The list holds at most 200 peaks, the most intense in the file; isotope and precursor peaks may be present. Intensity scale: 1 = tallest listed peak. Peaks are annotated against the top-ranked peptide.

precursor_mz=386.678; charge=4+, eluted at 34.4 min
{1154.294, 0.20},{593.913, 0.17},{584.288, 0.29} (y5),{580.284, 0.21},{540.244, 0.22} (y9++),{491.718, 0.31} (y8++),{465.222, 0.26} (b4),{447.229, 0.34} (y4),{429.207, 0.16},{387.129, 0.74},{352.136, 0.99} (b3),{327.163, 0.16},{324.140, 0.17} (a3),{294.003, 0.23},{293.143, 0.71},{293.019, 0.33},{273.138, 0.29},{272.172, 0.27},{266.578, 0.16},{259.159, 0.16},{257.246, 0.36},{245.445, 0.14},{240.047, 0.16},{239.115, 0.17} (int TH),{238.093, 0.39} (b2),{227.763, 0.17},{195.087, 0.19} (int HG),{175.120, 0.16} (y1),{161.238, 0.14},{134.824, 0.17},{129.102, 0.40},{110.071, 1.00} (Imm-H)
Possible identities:
1. [Carbamyl]-GHNIPC[Carbamidomethyl]THHGTNR | 0.65
Measured neutral mass: 1542.683 Da

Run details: The origin of the sample is Nematostella vectensis. The peptides result from digestion with trypsin. Measured on Q Exactive (HCD).